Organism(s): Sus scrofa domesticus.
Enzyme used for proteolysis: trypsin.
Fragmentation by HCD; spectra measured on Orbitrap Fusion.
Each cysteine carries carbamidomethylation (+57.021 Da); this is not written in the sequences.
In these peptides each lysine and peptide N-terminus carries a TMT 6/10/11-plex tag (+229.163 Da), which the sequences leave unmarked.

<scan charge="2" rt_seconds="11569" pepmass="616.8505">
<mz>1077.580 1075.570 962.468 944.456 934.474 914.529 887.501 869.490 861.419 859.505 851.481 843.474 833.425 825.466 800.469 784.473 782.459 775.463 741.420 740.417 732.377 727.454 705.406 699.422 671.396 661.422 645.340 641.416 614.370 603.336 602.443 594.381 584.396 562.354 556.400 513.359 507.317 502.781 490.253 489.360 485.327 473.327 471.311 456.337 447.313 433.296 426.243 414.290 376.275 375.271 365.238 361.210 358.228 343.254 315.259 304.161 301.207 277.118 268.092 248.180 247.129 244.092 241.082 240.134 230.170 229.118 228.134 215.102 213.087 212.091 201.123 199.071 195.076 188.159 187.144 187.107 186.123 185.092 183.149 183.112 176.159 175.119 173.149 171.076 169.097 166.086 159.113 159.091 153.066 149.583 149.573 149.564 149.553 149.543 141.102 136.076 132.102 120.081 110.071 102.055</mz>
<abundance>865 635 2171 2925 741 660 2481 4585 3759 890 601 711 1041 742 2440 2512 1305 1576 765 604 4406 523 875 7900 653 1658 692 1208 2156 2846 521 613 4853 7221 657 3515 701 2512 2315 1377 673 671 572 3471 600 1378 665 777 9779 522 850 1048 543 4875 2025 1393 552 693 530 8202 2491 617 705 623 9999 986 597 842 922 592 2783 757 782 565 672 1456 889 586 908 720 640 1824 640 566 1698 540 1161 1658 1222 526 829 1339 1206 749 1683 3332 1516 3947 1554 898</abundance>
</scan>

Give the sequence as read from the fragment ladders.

A precursor at m/z 616.8505 with charge 2+ means a neutral mass of 1231.686 Da.

b series, reading in from the N-terminus, initial value a proton (1.007):
b1 343.254: +342.247 = L/I with the terminal +229.16
b2 456.337: +113.083 = L/I
b3 513.359: +57.022 = G
b4 584.396: +71.037 = A
b5 699.422: +115.026 = D
b6 800.469: +101.047 = T
b7 887.501: +87.032 = S
Last b -> MH+ - H2O (whole peptide): 327.18 = a stretch that the mass alone does not identify

The steps fix LLGADTS[327.18], where a mass stands for residues that they leave open. L is written for L/I.

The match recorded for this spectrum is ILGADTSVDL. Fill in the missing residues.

Gap 327.18 -> VDL (327.179)
Its calculated mass is 1231.686 Da, and the precursor gives 1231.686.

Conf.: 0.99
Marked peaks:
132.10,y1+
247.13,y2+
343.25,b1+
456.34,b2+
513.36,b3+
584.40,b4+
699.42,b5+
800.47,b6+
887.50,b7+
229.12,y2-H2O+
782.46,b6-H2O+
869.49,b7-H2O+
315.26,a1+
556.40,a4+
859.51,a7+
244.09,internal GAD
230.17,intact tag